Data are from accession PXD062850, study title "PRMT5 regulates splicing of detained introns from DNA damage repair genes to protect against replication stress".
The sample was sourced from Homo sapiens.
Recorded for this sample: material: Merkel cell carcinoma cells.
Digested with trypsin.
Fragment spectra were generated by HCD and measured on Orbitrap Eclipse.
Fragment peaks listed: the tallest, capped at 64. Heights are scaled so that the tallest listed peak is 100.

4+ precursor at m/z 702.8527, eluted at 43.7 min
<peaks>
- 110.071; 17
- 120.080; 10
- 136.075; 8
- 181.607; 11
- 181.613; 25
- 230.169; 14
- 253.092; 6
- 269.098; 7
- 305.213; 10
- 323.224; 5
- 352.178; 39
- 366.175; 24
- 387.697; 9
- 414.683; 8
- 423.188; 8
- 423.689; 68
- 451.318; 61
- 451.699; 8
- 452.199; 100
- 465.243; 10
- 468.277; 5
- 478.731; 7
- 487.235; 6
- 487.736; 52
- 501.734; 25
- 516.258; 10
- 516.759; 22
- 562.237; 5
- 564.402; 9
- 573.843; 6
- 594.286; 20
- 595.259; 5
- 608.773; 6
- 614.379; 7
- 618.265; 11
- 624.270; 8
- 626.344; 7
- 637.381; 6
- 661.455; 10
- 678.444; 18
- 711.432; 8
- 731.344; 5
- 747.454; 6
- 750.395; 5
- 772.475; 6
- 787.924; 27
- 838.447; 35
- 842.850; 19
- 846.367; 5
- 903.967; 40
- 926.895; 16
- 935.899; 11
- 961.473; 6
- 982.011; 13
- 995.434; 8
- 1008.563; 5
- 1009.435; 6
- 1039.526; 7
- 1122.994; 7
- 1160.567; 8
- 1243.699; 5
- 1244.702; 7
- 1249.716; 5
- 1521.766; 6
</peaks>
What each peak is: imm H = 110.07, imm F = 120.08, internal HD = 253.09, intact tag = 305.21, b3++ = 366.18, b4-H2O++ = 414.68, b4++ = 423.69, y1 = 451.32, b5++ = 452.20, b1 = 465.24, b6++ = 501.73, y2 = 564.40, b2 = 594.29, b8-H2O++ = 608.77, y3 = 678.44, b3 = 731.34, y12++ = 787.92, y13++ = 838.45, b13++ = 842.85, b4 = 846.37, y14++ = 903.97, b15-H2O++ = 926.90, b15++ = 935.90, y16++ = 982.01, b16++ = 1009.44, y17++ = 1039.53, b18++ = 1122.99
Best hit: [+304.2071]-C[+57.0215]EHDGVMTGANGEVSFINIK[+304.2071], carrying a sodium ion in place of a proton (+21.982 Da) at an undetermined site (confidence 0.90)
Source protein: Eukaryotic translation initiation factor 3 subunit D (EIF3D, O15371) | Observed mass: 2807.382 Da